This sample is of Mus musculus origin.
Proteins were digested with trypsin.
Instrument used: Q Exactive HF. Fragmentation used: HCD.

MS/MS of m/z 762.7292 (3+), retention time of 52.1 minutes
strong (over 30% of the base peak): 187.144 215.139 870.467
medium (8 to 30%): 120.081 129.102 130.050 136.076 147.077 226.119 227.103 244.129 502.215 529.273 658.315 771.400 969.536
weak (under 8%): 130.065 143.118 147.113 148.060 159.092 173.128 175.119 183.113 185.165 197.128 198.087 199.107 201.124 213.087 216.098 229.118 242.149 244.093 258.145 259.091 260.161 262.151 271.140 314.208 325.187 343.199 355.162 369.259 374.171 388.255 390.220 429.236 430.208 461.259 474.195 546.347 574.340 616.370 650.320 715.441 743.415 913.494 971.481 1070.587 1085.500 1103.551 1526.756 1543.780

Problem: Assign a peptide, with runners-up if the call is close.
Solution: TLVDKWPDFNTVVIRPQEE (prob. 0.99)

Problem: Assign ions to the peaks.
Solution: 120.08 is imm. F, 130.05 is y1-H2O, 148.06 is y1, 159.09 is imm. W, 173.13 is TV-CO internal, 183.11 is TV-H2O internal, 187.14 is a2, 197.13 is b2-H2O, 198.09 is NT-H2O internal, 201.12 is TV internal, 213.09 is PD internal, 215.14 is b2, 216.10 is NT internal, 226.12 is PQ internal, 244.13 is DK internal, 259.09 is y2-H2O, 314.21 is b3, 343.20 is VDK internal, 355.16 is PQE internal, 369.26 is VIR internal, 429.24 is b4, 430.21 is DKW internal, 474.20 is PDFN internal, 502.22 is y4, 650.32 is b11-H2O++, 658.32 is y5, 743.42 is b6, 771.40 is y6, 870.47 is y7, 969.54 is y8, 1070.59 is y9, 1526.76 is y13-NH3, 1543.78 is y13

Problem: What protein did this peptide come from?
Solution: Glycine N-acyltransferase-like protein Keg1 (Keg1, Q9DCY0), residues 44 to 62.